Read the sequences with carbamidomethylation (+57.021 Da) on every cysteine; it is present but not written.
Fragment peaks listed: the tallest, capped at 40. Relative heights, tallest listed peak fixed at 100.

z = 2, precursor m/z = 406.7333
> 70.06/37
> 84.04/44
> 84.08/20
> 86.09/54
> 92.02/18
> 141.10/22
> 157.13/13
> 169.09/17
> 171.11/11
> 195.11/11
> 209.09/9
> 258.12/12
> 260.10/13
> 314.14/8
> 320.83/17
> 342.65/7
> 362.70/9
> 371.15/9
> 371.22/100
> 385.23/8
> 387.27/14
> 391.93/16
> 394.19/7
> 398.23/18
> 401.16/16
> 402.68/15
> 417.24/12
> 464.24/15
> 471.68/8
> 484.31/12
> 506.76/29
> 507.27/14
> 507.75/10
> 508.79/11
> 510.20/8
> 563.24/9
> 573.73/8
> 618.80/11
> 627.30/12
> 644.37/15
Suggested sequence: APNIIER
Confidence: 0.75
Lower-ranked matches: another sequence or form, 0.25
Peaks accounted for:
70.06 immonium P
86.09 immonium L/I
141.10 a2
169.09 b2
362.70 y6-17^2+
371.22 y6^2+
398.23 precursor-17^2+
417.24 y3
644.37 y5

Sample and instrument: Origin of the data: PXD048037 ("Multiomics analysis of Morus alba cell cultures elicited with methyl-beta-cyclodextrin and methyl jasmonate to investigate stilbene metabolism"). Source organism: Morus alba. Experimental condition: material: suspension culture cells; extract: total protein, phenol extraction, tryptic digest. Enzymatic digestion was performed using trypsin. Run on 6550 iFunnel Q-TOF LC/MS, fragmented with CID.